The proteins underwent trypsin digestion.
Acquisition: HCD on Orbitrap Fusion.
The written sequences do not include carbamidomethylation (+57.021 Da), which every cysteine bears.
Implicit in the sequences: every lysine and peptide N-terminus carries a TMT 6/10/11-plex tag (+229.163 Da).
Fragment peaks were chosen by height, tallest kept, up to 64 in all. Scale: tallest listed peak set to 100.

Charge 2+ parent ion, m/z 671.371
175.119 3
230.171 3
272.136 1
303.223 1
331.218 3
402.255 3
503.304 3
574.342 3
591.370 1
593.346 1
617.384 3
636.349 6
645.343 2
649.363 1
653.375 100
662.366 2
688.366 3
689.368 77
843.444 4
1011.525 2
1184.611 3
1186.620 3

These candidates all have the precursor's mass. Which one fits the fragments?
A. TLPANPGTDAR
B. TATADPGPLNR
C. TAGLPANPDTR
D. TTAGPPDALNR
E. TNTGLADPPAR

Best fit: B
b and y ions matched: 3 for A, 9 for B, 4 for C, 4 for D and 3 for E.

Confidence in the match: confident
Peak assignments: 175.12 y1; 653.38 y6; 1011.53 y10; 331.22 b1; 402.26 b2; 503.30 b3; 574.34 b4; 689.37 b5; 843.44 b7; 272.14 y2-NH3; 636.35 y6-NH3; 303.22 a1; 662.37 precursor-H2O²⁺; 230.17 whole tag